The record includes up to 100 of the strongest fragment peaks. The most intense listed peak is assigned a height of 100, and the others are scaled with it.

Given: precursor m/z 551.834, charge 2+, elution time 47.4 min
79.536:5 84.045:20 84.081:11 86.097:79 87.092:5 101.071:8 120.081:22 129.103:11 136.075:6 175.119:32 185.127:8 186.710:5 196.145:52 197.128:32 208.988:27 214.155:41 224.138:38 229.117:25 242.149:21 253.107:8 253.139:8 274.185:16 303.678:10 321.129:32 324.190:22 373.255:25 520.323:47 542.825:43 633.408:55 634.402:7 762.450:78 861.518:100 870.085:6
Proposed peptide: QLVELFVVR
ID confidence: near certain, 99%
PTMs: none
Calculated mass: 1101.6546 Da
Bonds covered: 7 of 8
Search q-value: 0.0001
Measured neutral mass: 1101.653 Da
Peaks accounted for:
| m/z | ion |
|---|---|
| 84.045 | imm. E-H2O |
| 86.097 | imm. L/I |
| 101.071 | a(1) |
| 120.081 | imm. F |
| 175.119 | y(1) |
| 214.155 | a(2) |
| 224.138 | b(2)-H2O |
| 229.117 | VE internal |
| 242.149 | b(2) |
| 274.185 | y(2) |
| 324.190 | b(3)-NH3 |
| 373.255 | y(3) |
| 520.323 | y(4) |
| 542.825 | prec-H2O²⁺ |
| 633.408 | y(5) |
| 762.450 | y(6) |
| 861.518 | y(7) |

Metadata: In terms of species, the sample is from Burkholderia sp. H5.7(2011). Sample details: strain: SRS-46; genome: SAMN08567954; material: cells; treatment: uranyl nitrate; dose: 1000 µM uranium; time: 1 day; medium: 4 M medium with 0.04% yeast extract. Enzymatic digestion was performed using trypsin. For these measurements the instrument was Q Exactive.